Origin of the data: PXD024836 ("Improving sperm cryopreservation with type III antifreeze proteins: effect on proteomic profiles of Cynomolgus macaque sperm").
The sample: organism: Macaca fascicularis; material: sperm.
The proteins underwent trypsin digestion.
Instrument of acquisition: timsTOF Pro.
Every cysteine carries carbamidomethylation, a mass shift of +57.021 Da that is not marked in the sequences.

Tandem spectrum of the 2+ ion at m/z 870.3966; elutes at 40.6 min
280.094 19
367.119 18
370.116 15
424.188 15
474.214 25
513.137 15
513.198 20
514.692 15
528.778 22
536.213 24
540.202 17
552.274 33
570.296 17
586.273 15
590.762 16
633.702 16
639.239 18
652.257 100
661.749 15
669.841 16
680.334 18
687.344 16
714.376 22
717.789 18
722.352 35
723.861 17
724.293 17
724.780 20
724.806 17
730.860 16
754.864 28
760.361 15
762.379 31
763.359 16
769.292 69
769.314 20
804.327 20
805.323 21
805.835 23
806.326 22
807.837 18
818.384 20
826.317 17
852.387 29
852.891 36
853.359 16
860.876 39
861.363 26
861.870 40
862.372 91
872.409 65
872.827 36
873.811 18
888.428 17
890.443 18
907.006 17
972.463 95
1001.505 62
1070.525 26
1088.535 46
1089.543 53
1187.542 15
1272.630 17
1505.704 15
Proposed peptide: YALGFQHALSPSTSTC, confident, 99%
Modifications: only the fixed ones
Molecular formula: C76H114N20O25S
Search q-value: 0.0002
Peak identities:
280.094 19 y2
367.119 18 y3
370.116 15 ?
424.188 15 ?
474.214 25 internal PSTST
513.137 15 ?
513.198 20 ?
514.692 15 ?
528.778 22 ?
536.213 24 ?
540.202 17 ?
552.274 33 b5
570.296 17 ?
586.273 15 ?
590.762 16 ?
633.702 16 ?
639.239 18 ?
652.257 100 y6
661.749 15 ?
669.841 16 ?
680.334 18 b6
687.344 16 b13²⁺
714.376 22 ?
717.789 18 ?
722.352 35 b14-NH3²⁺
723.861 17 ?
724.293 17 ?
724.780 20 ?
724.806 17 ?
730.860 16 b14²⁺
754.864 28 ?
760.361 15 ?
762.379 31 ?
763.359 16 ?
769.292 69 ?
769.314 20 ?
804.327 20 ?
805.323 21 ?
805.835 23 ?
806.326 22 ?
807.837 18 ?
818.384 20 ?
826.317 17 ?
852.387 29 y8
852.891 36 ?
853.359 16 ?
860.876 39 ?
861.363 26 ?
861.870 40 precursor-NH3²⁺
862.372 91 ?
872.409 65 ?
872.827 36 ?
873.811 18 ?
888.428 17 b8
890.443 18 ?
907.006 17 ?
972.463 95 ?
1001.505 62 b9
1070.525 26 b10-H2O
1088.535 46 b10
1089.543 53 b10+i
1187.542 15 ?
1272.630 17 b12
1505.704 15 y14